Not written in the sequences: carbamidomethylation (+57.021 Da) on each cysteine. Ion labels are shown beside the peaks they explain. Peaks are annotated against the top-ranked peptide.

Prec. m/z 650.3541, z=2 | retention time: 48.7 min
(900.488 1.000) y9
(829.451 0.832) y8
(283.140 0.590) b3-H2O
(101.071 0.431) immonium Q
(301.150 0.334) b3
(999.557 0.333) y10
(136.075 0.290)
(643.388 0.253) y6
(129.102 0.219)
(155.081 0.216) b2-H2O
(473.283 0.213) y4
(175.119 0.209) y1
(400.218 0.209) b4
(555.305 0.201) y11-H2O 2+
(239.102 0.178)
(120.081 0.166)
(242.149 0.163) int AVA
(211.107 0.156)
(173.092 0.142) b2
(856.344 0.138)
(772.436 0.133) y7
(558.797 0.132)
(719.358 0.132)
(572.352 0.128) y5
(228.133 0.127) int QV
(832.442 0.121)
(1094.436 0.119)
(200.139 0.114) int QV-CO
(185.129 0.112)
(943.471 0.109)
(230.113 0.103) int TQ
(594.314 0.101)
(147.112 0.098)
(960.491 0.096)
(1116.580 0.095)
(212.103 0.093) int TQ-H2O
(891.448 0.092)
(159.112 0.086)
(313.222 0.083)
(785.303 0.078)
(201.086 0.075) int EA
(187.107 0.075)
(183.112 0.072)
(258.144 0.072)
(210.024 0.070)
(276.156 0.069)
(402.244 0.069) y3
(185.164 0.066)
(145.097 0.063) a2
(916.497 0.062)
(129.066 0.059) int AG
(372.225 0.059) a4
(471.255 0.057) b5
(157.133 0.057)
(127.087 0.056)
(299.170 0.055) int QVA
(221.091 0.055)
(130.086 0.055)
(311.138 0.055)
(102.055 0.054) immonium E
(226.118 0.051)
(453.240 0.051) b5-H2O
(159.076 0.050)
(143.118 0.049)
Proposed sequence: ATQVAGEAVANIR 99%
Modifications: none
Monoisotopic mass: 1298.6943 Da
Precursor mass error: -0.5 ppm
Explained intensity: 64%
Backbone bonds with an ion: 10 of 12
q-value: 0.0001
Measured neutral mass: 1298.694 Da

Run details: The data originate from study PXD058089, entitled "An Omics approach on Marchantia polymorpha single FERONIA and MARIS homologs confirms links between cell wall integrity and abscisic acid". Taxonomy: Marchantia polymorpha. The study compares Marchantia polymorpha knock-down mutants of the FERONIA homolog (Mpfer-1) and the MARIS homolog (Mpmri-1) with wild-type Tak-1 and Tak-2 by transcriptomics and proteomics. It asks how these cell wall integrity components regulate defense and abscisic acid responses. Proteolysis was carried out with trypsin. Run on Q Exactive Plus, fragmented with HCD.